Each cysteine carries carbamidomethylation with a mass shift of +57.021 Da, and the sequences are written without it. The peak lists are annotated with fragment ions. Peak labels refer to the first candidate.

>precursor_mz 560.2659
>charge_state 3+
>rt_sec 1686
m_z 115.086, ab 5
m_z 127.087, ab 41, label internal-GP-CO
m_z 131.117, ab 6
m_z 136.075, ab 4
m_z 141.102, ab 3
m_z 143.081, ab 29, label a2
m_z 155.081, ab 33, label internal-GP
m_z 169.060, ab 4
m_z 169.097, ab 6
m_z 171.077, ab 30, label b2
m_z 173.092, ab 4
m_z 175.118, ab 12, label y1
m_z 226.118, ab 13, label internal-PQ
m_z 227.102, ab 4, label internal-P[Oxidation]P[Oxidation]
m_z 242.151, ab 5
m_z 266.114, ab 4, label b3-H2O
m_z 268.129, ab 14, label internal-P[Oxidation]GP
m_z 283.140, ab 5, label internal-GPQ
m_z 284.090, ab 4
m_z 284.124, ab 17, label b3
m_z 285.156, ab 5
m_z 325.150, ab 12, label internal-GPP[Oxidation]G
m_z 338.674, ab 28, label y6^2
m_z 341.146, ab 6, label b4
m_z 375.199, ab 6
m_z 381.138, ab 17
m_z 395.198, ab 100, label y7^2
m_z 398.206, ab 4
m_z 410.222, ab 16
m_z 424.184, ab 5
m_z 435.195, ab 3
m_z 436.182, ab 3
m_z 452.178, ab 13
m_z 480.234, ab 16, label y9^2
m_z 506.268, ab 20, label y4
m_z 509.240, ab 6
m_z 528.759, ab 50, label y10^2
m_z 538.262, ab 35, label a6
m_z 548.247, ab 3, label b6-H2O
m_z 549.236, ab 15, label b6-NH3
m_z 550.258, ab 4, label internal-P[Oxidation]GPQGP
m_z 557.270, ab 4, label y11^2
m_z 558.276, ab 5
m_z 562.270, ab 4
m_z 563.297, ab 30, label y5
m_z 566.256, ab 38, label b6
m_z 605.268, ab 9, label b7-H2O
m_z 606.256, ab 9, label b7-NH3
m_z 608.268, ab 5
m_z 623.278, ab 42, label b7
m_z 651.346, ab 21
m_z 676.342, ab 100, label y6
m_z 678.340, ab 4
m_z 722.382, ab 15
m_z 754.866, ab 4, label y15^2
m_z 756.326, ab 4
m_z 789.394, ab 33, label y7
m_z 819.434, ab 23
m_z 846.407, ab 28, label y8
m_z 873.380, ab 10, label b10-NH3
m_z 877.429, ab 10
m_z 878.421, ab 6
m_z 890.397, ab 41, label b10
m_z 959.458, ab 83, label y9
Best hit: GP[Oxidation]P[Oxidation]GPQGPP[Oxidation]GP[Oxidation]P[Oxidation]GPSFR
Conf.: moderate
Could also be: GPP[Oxidation]GP[Oxidation]QGPP[Oxidation]GP[Oxidation]P[Oxidation]GPSFR (very weak)
Neutral mass: 1677.776 Da

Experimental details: Organism(s): Canis lupus familiaris. Serum-free media cleared by stepwise centrifugation and 0.22 µm filtration; sEVs pelleted by ultracentrifugation (P100); TCA precipitation; DTT/iodoacetic acid; trypsin; SCX and C18 tip cleanup; EASY-nLC 1200 with Q Exactive Plus, data-dependent MS/MS. Recorded for this sample: strain: MDCK; material: small extracellular vesicles (100,000 g pellet) from conditioned medium; medium: culture medium without fetal bovine serum. The digestion used trypsin.